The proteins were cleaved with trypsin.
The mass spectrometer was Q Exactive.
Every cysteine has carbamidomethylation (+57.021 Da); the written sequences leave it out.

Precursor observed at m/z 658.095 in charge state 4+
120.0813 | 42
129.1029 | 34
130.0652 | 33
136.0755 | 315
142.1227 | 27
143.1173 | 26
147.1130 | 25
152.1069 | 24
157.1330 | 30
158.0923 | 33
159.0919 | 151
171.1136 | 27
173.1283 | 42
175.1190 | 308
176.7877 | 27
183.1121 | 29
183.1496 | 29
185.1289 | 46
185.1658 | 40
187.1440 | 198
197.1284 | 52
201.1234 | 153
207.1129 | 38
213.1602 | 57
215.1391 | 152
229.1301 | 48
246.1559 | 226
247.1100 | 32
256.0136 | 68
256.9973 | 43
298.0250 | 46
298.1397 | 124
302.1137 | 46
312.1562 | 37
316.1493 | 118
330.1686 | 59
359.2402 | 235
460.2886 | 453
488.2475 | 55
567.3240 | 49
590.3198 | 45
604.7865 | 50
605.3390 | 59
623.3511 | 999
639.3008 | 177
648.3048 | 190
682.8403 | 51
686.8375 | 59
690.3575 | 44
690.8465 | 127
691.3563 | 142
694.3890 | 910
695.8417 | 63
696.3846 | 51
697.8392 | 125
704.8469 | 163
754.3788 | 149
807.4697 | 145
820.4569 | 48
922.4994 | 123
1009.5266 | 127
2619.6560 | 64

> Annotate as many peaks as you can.
| m/z | ion |
|---|---|
| 136.08 | Y immonium |
| 157.13 | internal-LA-CO |
| 158.09 | y1-NH3 |
| 159.09 | W immonium |
| 173.13 | internal-SL-CO |
| 175.12 | y1 |
| 183.11 | internal-SL-H2O |
| 185.13 | internal-LA |
| 185.17 | internal-LV-CO |
| 187.14 | a2 |
| 197.13 | b2-H2O |
| 201.12 | internal-SL |
| 213.16 | internal-LV |
| 215.14 | b2 |
| 229.13 | y2-NH3 |
| 246.16 | y2 |
| 298.14 | internal-DSL-H2O |
| 302.11 | internal-DW |
| 312.16 | b3-H2O |
| 316.15 | internal-DSL |
| 330.17 | b3 |
| 359.24 | y3 |
| 460.29 | y4 |
| 604.79 | b10^2 |
| 605.34 | y5-H2O |
| 623.35 | y5 |
| 639.30 | b11-H2O^2 |
| 648.30 | b11^2 |
| 694.39 | y6 |
| 695.84 | b12-H2O^2 |
| 704.85 | b12^2 |
| 754.38 | b13^2 |
| 807.47 | y7 |
| 922.50 | y8 |
| 1009.53 | y9 |

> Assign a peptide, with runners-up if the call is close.
1. LTDWIQQHADSLVLSDLAYTLAR | secure, 99%